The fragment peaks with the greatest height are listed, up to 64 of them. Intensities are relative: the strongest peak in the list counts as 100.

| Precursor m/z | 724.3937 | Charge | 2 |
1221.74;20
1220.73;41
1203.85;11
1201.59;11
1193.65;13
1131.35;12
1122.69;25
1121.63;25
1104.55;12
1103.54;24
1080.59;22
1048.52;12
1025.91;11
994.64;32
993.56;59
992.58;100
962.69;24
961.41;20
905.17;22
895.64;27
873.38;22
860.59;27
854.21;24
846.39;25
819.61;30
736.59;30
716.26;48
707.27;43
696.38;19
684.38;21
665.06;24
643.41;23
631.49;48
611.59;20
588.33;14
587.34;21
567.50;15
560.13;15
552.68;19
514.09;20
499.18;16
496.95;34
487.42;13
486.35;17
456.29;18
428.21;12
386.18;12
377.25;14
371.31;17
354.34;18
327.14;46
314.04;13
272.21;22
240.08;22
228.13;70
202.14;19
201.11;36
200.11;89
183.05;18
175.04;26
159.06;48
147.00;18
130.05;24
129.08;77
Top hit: NIVEPTSGDLFKK
Estimated probability: 99%
Modified residues: none; Chemical formula: C65H106N16O21; Calculated monoisotopic mass: 1446.7718 Da; Bond coverage: 6 of 12; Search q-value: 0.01; Neutral mass: 1446.773 Da; Order not fixed by the main ion series: N1-I2, T6-S7, G8-K12
Annotated peaks:
1221.74;20 [y11+ iso1]
1220.73;41 [y11+]
1203.85;11 [none]
1201.59;11 [none]
1193.65;13 [none]
1131.35;12 [none]
1122.69;25 [none]
1121.63;25 [y10+]
1104.55;12 [none]
1103.54;24 [none]
1080.59;22 [none]
1048.52;12 [none]
1025.91;11 [none]
994.64;32 [none]
993.56;59 [y9+ iso1]
992.58;100 [y9+]
962.69;24 [none]
961.41;20 [none]
905.17;22 [none]
895.64;27 [y8+]
873.38;22 [none]
860.59;27 [none]
854.21;24 [none]
846.39;25 [none]
819.61;30 [none]
736.59;30 [none]
716.26;48 [precursor-NH3++]
707.27;43 [y6+]
696.38;19 [none]
684.38;21 [none]
665.06;24 [none]
643.41;23 [none]
631.49;48 [none]
611.59;20 [none]
588.33;14 [none]
587.34;21 [none]
567.50;15 [none]
560.13;15 [none]
552.68;19 [none]
514.09;20 [none]
499.18;16 [none]
496.95;34 [y9++]
487.42;13 [none]
486.35;17 [none]
456.29;18 [b4+]
428.21;12 [a4+]
386.18;12 [none]
377.25;14 [none]
371.31;17 [none]
354.34;18 [y6++]
327.14;46 [b3+]
314.04;13 [none]
272.21;22 [none]
240.08;22 [none]
228.13;70 [b2+]
202.14;19 [none]
201.11;36 [none]
200.11;89 [a2+]
183.05;18 [none]
175.04;26 [none]
159.06;48 [none]
147.00;18 [y1+]
130.05;24 [none]
129.08;77 [y1-H2O+]

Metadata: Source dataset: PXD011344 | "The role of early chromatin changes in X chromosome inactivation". Taxonomy: Mus musculus. Conditions of this sample: strain: TX1072 female embryonic stem cell line or derived clone; material: embryonic stem cell nuclear extract; extract: anti-FLAG immunoprecipitation, on-bead digest. Enzyme used for proteolysis: trypsin. Precursors were fragmented using HCD; instrument: Orbitrap Fusion. Fragment masses are of low resolution, good to about 0.5 m/z.